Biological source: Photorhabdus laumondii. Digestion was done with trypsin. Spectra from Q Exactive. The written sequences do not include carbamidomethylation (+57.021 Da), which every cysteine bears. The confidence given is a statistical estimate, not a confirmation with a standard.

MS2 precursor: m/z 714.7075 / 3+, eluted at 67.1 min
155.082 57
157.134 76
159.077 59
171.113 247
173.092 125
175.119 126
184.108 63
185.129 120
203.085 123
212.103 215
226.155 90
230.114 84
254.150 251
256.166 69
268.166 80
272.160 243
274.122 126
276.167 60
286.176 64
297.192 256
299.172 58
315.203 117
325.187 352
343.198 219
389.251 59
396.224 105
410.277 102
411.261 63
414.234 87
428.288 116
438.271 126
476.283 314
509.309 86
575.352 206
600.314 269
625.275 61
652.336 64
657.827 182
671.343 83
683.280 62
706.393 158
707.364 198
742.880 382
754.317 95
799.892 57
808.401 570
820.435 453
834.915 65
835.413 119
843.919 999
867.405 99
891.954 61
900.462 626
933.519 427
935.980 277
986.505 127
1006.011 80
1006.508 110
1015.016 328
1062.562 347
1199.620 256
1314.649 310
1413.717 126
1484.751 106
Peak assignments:
mz,ion
155.082,int. TA-H2O
157.134,int. AL-CO
159.077,int. GT
171.113,b2
173.092,int. TA
175.119,y1
185.129,int. AL
203.085,int. AM
212.103,int. GTA-H2O
230.114,int. GTA
254.150,b3-H2O
256.166,int. ALA
268.166,int. TAL-H2O
272.160,b3
274.122,int. AMA
276.167,y2
286.176,int. TAL
315.203,a4
325.187,b4-H2O
343.198,b4
389.251,y3
438.271,b5-H2O
476.283,y4
509.309,b6-H2O
575.352,y5
600.314,y10^2+
657.827,y11^2+
706.393,y6
707.364,y12^2+
742.880,y13^2+
799.892,y14-NH3^2+
808.401,y14^2+
820.435,y7
834.915,y15-H2O^2+
835.413,y15-NH3^2+
843.919,y15^2+
891.954,y16-NH3^2+
900.462,y16^2+
933.519,y8
935.980,y17^2+
986.505,y18^2+
1006.011,y19-H2O^2+
1006.508,y19-NH3^2+
1015.016,y19^2+
1062.562,y9
1199.620,y10
1314.649,y11
1413.717,y12
1484.751,y13
Match: LGTALAMAVDHEINMVSLTR
Match confidence: secure
Other contenders: -
Modifications: none | Calculated mass: 2141.0973 Da | Precursor error: +1.6 ppm | Explained intensity: 88% | Backbone bonds with an ion: 19 of 19 | Protein match: NADH-quinone oxidoreductase subunit F (nuoF, A0A6L9JQD7) | Location: 329-348 | Species: Photorhabdus laumondii